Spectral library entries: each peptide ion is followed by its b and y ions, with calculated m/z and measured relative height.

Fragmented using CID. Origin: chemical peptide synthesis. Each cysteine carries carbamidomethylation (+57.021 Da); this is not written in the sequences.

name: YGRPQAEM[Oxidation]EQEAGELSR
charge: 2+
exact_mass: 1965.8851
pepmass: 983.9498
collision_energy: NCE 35
mz: [375.235, 377.193, 504.278, 509.744, 561.299, 602.305, 632.336, 647.783, 673.342, 683.301, 703.804, 732.315, 747.330, 761.379, 795.857, 796.836, 802.384, 853.378, 873.907, 889.437, 896.894, 902.418, 949.420, 1018.480, 1078.462, 1165.515, 1206.521, 1294.558, 1335.563, 1365.595, 1406.600, 1463.622, 1493.654, 1590.706, 1592.665, 1705.749, 1746.807, 1792.781]
intensity: [228, 371, 29, 14, 157, 86, 999, 29, 86, 29, 43, 29, 29, 100, 200, 71, 699, 71, 185, 671, 86, 200, 114, 157, 428, 357, 57, 100, 671, 114, 100, 43, 14, 442, 314, 29, 86, 128]
assignment: ["y3", "b3", "y4", "y9++", "y5", "b5", "y6", "y11++", "b6", "y12++", "b12++", "b13++", "y13++", "y7", "y14++", "b14++", "b7", "b15++", "y15++", "y8", "b16++", "y16++", "b8", "y9", "b9", "y10", "b10", "y11", "b11", "y12", "b12", "b13", "y13", "y14", "b14", "b15", "y15", "b16"]

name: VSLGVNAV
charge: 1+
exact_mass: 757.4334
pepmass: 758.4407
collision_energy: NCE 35
mz: [303.166, 357.213, 402.235, 456.282, 459.256, 570.325, 572.340, 641.362, 659.372]
intensity: [20, 50, 10, 150, 40, 140, 240, 999, 50]
assignment: ["y3", "b4", "y4", "b5", "y5", "b6", "y6", "b7", "y7"]

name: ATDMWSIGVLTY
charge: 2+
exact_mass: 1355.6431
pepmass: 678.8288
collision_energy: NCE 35
mz: [283.129, 288.119, 396.213, 419.159, 495.281, 552.303, 605.239, 665.387, 692.271, 752.419, 805.355, 862.376, 938.498, 961.445, 1074.529, 1175.577]
intensity: [80, 30, 100, 40, 20, 300, 739, 90, 30, 999, 260, 20, 70, 180, 80, 90]
assignment: ["y2", "b3", "y3", "b4", "y4", "y5", "b5", "y6", "b6", "y7", "b7", "b8", "y8", "b9", "b10", "b11"]

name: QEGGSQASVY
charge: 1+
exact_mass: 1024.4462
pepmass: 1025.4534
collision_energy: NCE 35
mz: [459.183, 567.277, 587.242, 658.279, 711.331, 745.311, 768.352, 844.380]
intensity: [61, 41, 184, 163, 41, 163, 122, 999]
assignment: ["b5", "y5", "b6", "b7", "y7", "b8", "y8", "b9"]

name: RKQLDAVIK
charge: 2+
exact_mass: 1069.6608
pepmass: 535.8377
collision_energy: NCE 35
mz: [260.197, 285.203, 321.190, 329.710, 356.709, 359.265, 393.740, 406.243, 413.262, 430.302, 457.787, 462.785, 526.346, 545.329, 641.373, 658.413, 712.410, 786.472, 811.478, 914.567, 924.562]
intensity: [230, 30, 40, 10, 40, 40, 20, 190, 200, 639, 30, 190, 999, 20, 869, 30, 100, 40, 799, 50, 829]
assignment: ["y2", "b2", "b5++", "y6++", "b6++", "y3", "y7++", "b7++", "b3", "y4", "y8++", "b8++", "b4", "y5", "b5", "y6", "b6", "y7", "b7", "y8", "b8"]

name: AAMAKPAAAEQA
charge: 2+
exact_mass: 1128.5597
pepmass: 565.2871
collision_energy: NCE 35
mz: [218.114, 274.122, 345.159, 347.156, 392.213, 418.193, 456.734, 473.254, 489.230, 494.250, 520.763, 529.769, 641.344, 657.320, 712.381, 783.418, 785.415, 856.452, 912.461, 987.493]
intensity: [90, 70, 170, 60, 20, 70, 310, 150, 50, 270, 999, 50, 100, 260, 190, 320, 120, 80, 420, 30]
assignment: ["y2", "b3", "b4", "y3", "b9++", "y4", "b10++", "b5", "y5", "y10++", "b11++", "y11++", "b7", "y7", "b8", "b9", "y8", "y9", "b10", "y10"]

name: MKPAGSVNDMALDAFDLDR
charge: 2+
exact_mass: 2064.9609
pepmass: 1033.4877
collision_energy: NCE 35
mz: [403.230, 518.257, 641.293, 665.325, 671.354, 736.362, 785.397, 851.389, 855.394, 900.424, 903.920, 964.473, 967.967, 1035.510, 1102.502, 1166.551, 1215.586, 1281.578, 1330.613, 1395.621, 1401.650, 1494.689, 1548.719, 1581.721, 1638.743, 1663.745, 1709.780, 1806.833, 1891.856]
intensity: [40, 30, 40, 40, 20, 200, 10, 100, 20, 80, 999, 80, 40, 30, 20, 180, 30, 50, 100, 120, 10, 40, 10, 20, 50, 30, 30, 70, 20]
assignment: ["y3", "y4", "y11++", "y5", "b7", "y6", "b8", "y7", "y16++", "b9", "y17++", "y8", "y18++", "y9", "b11", "y10", "b12", "y11", "b13", "y12", "b14", "y13", "b15", "y14", "y15", "b16", "y16", "y17", "b18"]

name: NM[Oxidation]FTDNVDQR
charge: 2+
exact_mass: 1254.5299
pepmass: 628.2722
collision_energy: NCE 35
mz: [262.086, 303.178, 373.675, 409.154, 418.204, 424.199, 497.733, 510.202, 517.273, 571.251, 631.316, 739.272, 746.343, 838.340, 847.390, 953.367, 994.459, 1081.426]
intensity: [460, 480, 30, 110, 400, 60, 10, 130, 100, 240, 10, 40, 380, 80, 529, 310, 999, 20]
assignment: ["b2", "y2", "y6++", "b3", "y3", "y7++", "y8++", "b4", "y4", "y9++", "y5", "b6", "y6", "b7", "y7", "b8", "y8", "b9"]

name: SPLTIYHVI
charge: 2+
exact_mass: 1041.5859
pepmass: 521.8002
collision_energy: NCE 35
mz: [185.092, 231.170, 298.176, 368.229, 399.224, 406.719, 429.758, 456.253, 478.284, 512.308, 531.293, 644.377, 675.371, 745.424, 812.430, 858.508, 911.499]
intensity: [110, 100, 220, 120, 280, 450, 200, 999, 430, 300, 400, 519, 50, 609, 280, 250, 130]
assignment: ["b2", "y2", "b3", "y3", "b4", "b7++", "y7++", "b8++", "y8++", "b5", "y4", "y5", "b6", "y6", "b7", "y7", "b8"]

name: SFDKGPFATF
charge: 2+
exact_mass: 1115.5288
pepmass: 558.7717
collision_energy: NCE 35
mz: [166.086, 235.108, 267.134, 268.129, 316.656, 338.171, 350.135, 384.208, 390.190, 425.708, 441.721, 476.232, 478.230, 485.239, 515.256, 535.251, 582.292, 632.304, 639.314, 767.409, 779.372, 850.409, 882.436, 951.457]
intensity: [190, 260, 380, 50, 20, 140, 130, 20, 20, 40, 40, 999, 140, 80, 90, 230, 80, 40, 200, 170, 410, 659, 949, 589]
assignment: ["y1", "b2", "y2", "b5++", "b6++", "y3", "b3", "y7++", "b7++", "b8++", "y8++", "b9++", "b4", "y4", "y9++", "b5", "y5", "b6", "y6", "y7", "b7", "b8", "y8", "b9"]

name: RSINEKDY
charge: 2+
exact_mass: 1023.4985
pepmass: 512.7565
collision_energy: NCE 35
mz: [182.081, 244.140, 297.108, 357.224, 364.706, 422.220, 425.203, 471.267, 554.246, 600.310, 668.289, 728.405, 843.432]
intensity: [30, 20, 130, 60, 30, 999, 50, 90, 10, 260, 10, 290, 20]
assignment: ["y1", "b2", "y2", "b3", "b6++", "b7++", "y3", "b4", "y4", "b5", "y5", "b6", "b7"]

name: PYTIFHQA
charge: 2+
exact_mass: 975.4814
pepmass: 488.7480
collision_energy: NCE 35
mz: [218.114, 261.123, 355.172, 358.690, 362.171, 380.195, 440.222, 444.224, 475.255, 502.241, 615.325, 622.324, 716.373, 759.382, 879.436, 887.441]
intensity: [70, 330, 120, 20, 210, 30, 40, 979, 120, 220, 170, 80, 999, 170, 120, 20]
assignment: ["y2", "b2", "y3", "y6++", "b3", "b6++", "y7++", "b7++", "b4", "y4", "y5", "b5", "y6", "b6", "y7", "b7"]

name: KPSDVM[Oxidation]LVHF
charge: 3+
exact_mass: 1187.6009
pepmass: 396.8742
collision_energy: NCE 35
mz: [166.086, 201.610, 226.155, 258.152, 264.145, 303.145, 313.187, 331.670, 337.663, 381.204, 402.214, 428.214, 443.739, 482.234, 512.268, 515.298, 527.282, 530.760, 662.333, 674.318]
intensity: [220, 60, 40, 140, 20, 200, 30, 659, 939, 799, 160, 380, 100, 40, 350, 999, 549, 80, 120, 140]
assignment: ["y1", "y3++", "b2", "y4++", "b5++", "y2", "b3", "y5++", "b6++", "y6++", "y3", "b4", "b8++", "y8++", "b9++", "y4", "b5", "y9++", "y5", "b6"]